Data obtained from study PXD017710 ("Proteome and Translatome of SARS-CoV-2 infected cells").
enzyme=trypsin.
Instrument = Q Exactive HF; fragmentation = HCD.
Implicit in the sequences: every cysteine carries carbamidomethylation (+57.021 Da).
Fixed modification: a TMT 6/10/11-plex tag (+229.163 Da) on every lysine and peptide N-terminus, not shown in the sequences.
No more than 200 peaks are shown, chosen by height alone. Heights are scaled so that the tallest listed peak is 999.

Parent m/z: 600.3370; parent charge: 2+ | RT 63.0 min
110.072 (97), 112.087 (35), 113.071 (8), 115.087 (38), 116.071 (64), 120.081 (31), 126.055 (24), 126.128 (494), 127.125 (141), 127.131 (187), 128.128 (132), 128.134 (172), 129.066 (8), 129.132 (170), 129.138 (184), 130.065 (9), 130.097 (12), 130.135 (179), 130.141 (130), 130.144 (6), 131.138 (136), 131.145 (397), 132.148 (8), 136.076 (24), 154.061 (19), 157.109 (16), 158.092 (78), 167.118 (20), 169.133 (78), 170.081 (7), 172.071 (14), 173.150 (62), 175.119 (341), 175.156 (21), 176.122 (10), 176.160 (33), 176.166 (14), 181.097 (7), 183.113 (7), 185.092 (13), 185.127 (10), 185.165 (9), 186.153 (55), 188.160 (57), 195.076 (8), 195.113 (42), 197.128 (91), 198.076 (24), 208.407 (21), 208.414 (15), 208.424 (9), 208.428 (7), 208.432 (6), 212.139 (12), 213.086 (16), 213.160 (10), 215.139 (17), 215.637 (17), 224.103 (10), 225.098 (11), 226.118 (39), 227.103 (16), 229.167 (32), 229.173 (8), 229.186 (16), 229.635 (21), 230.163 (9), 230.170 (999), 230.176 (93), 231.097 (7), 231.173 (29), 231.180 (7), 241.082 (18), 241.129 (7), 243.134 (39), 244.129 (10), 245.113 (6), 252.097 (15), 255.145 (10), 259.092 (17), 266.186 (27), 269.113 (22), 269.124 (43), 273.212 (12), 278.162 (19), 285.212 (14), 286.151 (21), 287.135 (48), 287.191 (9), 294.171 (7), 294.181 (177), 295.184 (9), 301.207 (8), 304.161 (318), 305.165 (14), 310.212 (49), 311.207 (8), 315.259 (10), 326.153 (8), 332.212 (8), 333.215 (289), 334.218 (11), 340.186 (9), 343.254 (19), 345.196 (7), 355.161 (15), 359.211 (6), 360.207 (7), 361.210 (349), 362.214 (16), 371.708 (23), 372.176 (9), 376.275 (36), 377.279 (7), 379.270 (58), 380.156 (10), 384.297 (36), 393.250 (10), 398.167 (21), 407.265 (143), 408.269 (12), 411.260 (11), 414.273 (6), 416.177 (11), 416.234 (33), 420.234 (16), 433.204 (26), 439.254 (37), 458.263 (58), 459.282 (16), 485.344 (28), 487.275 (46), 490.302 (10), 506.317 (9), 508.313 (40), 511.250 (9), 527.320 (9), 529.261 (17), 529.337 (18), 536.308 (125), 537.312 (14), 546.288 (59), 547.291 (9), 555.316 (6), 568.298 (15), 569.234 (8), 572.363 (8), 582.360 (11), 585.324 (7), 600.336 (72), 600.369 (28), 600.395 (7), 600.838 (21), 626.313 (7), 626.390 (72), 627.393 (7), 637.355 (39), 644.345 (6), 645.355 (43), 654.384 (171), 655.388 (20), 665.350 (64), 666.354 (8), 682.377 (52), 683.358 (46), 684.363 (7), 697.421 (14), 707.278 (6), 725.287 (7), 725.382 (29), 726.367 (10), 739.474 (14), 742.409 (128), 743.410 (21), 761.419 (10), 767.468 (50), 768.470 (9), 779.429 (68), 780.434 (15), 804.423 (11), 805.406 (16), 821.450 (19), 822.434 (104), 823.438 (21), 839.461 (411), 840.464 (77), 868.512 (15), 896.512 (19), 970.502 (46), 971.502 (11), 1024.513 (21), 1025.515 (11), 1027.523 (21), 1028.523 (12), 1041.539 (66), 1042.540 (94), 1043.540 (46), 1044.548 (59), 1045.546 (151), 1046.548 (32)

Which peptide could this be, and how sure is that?
MPPVLEER - secure

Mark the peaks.
175.119 = y1; 304.161 = y2; 433.204 = y3; 546.288 = y4; 645.355 = y5; 742.409 = y6; 371.708 = y6++; 839.461 = y7; 420.234 = y7++; 361.210 = b1; 458.263 = b2; 555.316 = b3; 654.384 = b4; 767.468 = b5; 896.512 = b6; 157.109 = y1-H2O; 158.092 = y1-NH3; 286.151 = y2-H2O; 287.135 = y2-NH3; 416.177 = y3-NH3; 529.261 = y4-NH3; 725.382 = y6-NH3; 821.450 = y7-H2O; 822.434 = y7-NH3; 333.215 = a1; 527.320 = a3; 626.390 = a4; 739.474 = a5; 868.512 = a6; 600.336 = prec++; 294.181 = internal PPV; 310.212 = internal PVL; 372.176 = internal LEE; 407.265 = internal PPVL; 439.254 = internal PVLE; 536.308 = internal PPVLE; 568.298 = internal PVLEE; 665.350 = internal PPVLEE; 112.087 = immonium R-NH3; 230.170 = whole tag; 126.128 = tag reporter; 127.125 = tag reporter; 127.131 = tag reporter; 128.128 = tag reporter; 128.134 = tag reporter; 129.132 = tag reporter; 129.138 = tag reporter; 130.135 = tag reporter; 130.141 = tag reporter; 130.144 = tag reporter; 131.138 = tag reporter; 131.145 = tag reporter; 132.148 = tag reporter isotope; 176.122 = y1 isotope; 231.173 = whole tag isotope; 295.184 = internal PPV isotope; 305.165 = y2 isotope; 334.218 = a1 isotope; 362.214 = b1 isotope; 408.269 = internal PPVL isotope; 537.312 = internal PPVLE isotope; 547.291 = y4 isotope; 600.838 = prec++ isotope; 627.393 = a4 isotope; 655.388 = b4 isotope; 666.354 = internal PPVLEE isotope; 743.410 = y6 isotope; 768.470 = b5 isotope; 823.438 = y7-NH3 isotope; 840.464 = y7 isotope

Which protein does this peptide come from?
Small ribosomal subunit protein mS22 (MRPS22, P82650), residues 128 to 135.

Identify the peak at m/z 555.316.
The peak at m/z 555.316 is the ion b3, which here means the first 3 residues (MPP), charge 1+.